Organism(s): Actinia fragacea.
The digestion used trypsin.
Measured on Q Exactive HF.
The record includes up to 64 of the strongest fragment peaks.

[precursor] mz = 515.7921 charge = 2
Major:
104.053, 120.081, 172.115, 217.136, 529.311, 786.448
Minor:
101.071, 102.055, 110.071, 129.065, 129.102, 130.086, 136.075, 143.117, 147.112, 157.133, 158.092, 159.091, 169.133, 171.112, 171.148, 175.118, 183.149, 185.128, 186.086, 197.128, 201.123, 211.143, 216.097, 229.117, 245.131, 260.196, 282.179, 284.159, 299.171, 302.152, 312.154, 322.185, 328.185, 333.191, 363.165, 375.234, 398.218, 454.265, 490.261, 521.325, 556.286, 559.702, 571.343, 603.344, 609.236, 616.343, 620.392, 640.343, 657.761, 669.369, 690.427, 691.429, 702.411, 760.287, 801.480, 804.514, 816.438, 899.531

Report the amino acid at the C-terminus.
K = lysine.

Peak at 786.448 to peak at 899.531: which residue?
The gap comes to 113.083. The residue that fits is leucine or isoleucine (L/I), residue mass 113.084.

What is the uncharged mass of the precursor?
1029.570 Da = 2 × (m/z − 1.00728).

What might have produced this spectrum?
MIGLSPVWK, 99%

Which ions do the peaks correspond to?
  147.112 y1
  333.191 y2
  529.311 y4
  616.343 y5
  786.448 y7
  899.531 y8
  245.131 b2
  302.152 b3
  129.102 y1-H2O
  130.086 y1-NH3
  217.136 a2
  284.159 internal-SPV
  104.053 immonium M
  159.091 immonium W

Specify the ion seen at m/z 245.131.
The peak at m/z 245.131 is b2: the first 2 residues (MI), charge 1+.

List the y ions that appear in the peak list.
y1, y2, y4, y5, y7 and y8.